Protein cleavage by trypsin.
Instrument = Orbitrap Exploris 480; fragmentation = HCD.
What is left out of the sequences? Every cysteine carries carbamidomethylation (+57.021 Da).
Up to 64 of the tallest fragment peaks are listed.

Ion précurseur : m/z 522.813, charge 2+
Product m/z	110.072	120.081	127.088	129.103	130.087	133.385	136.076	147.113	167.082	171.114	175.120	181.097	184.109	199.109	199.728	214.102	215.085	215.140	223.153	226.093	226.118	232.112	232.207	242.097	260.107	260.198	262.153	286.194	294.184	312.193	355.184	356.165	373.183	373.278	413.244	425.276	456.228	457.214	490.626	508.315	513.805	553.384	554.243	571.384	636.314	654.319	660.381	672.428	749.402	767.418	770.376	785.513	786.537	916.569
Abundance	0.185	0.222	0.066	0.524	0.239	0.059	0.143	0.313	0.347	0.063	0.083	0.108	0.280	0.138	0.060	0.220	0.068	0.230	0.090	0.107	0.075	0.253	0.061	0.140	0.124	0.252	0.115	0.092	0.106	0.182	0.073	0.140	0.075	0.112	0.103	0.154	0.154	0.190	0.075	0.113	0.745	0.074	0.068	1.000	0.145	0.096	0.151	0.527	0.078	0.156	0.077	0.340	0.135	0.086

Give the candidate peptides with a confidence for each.
QMITPTLLK (99%)

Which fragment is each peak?
129.103 [y1-H2O], 130.087 [y1-NH3], 147.113 [y1], 171.114 [TP-CO internal], 181.097 [TP-H2O internal], 199.109 [TP internal], 215.140 [IT internal], 232.112 [a2], 242.097 [b2-H2O], 260.107 [b2], 260.198 [y2], 286.194 [y5 2+], 294.184 [ITP-H2O internal], 312.193 [ITP internal], 355.184 [b3-H2O], 356.165 [b3-NH3], 373.183 [b3], 373.278 [y3], 425.276 [PTLL internal], 456.228 [b4-H2O], 457.214 [b4-NH3], 513.805 [p-H2O 2+], 571.384 [y5], 654.319 [b6-H2O], 672.428 [y6], 767.418 [b7-H2O], 785.513 [y7], 916.569 [y8]

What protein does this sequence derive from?
guanidinoacetate N-methyltransferase (GAMT, A0A6J0SJP4, Pogona vitticeps), residues 229 to 237.

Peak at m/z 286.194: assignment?
m/z 286.194 is labelled y5 2+, which refers to the last 5 residues (PTLLK), charge 2+.

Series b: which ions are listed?
b2 and b3.